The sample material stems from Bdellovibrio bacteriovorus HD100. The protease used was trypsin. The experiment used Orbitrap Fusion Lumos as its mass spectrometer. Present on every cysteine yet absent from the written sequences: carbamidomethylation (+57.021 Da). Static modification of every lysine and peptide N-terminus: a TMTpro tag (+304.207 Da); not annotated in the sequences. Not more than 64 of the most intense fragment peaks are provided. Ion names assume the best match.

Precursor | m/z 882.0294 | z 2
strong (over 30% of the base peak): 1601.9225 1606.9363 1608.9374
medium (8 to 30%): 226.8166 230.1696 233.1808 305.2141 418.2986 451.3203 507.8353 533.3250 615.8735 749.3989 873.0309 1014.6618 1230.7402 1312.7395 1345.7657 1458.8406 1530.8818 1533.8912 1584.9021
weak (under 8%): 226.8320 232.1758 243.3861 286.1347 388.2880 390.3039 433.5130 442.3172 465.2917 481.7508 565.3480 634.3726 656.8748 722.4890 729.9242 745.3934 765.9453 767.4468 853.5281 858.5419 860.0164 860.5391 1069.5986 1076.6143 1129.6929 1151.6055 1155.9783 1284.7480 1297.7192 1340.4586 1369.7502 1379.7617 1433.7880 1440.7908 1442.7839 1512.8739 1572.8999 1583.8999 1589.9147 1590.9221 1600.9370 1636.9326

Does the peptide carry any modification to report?
None.

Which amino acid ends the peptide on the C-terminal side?
It is lysine (K).

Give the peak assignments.
305.2141  tag ion
390.3039  a1
418.2986  b1
451.3203  y1
533.3250  b2
565.3480  y4^2
615.8735  y5^2
634.3726  b3
656.8748  b6^2
749.3989  b4
873.0309  p-18^2
1014.6618  y3
1129.6929  y4
1230.7402  y5
1284.7480  a6
1312.7395  b6
1345.7657  y6

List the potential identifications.
LDTDMKK (firm)